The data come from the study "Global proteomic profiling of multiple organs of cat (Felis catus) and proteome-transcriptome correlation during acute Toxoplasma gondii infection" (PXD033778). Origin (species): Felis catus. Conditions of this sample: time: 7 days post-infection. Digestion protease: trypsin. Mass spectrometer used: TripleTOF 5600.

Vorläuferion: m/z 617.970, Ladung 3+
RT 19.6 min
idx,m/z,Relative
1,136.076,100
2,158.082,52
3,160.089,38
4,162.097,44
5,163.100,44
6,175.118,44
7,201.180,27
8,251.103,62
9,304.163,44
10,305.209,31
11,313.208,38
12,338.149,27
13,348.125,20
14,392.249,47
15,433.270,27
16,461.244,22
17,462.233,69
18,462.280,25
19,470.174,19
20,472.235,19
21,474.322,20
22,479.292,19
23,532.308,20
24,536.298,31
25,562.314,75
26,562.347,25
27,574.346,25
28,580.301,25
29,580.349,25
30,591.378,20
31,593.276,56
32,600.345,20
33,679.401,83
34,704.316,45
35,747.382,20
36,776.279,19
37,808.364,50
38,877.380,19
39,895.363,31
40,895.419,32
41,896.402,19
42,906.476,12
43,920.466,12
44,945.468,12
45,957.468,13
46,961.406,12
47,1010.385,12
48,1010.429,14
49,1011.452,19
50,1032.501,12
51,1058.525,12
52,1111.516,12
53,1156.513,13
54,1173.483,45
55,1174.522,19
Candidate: (+304.21)-SSTVYDSSQMSAER
Probability: 99%
Close rivals: none found
Mods: an iTRAQ 8-plex tag on the N-terminus
Elemental formula: C68[13C]7H122N21[15N]O30S
Monoisotopic mass: 1850.8623 Da
Share of listed intensity explained: 41%
Bonds covered: 9 of 13
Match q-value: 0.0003
From protein: Bromodomain adjacent to zinc finger domain 1A (BAZ1A, A0ABI7X052)
Species: Felis catus
Precursor neutral mass: 1850.888 Da
Peak identities:
- y1, 175.118
- y2, 304.163
- y4, 462.233
- y5, 593.276
- y7, 808.364
- y9, 1010.429
- y10, 1173.483
- b1, 392.249
- b4, 679.401
- b6, 957.468
- y6-17, 704.316
- y8-18, 877.380
- b3-18, 562.314
- immonium Y, 136.076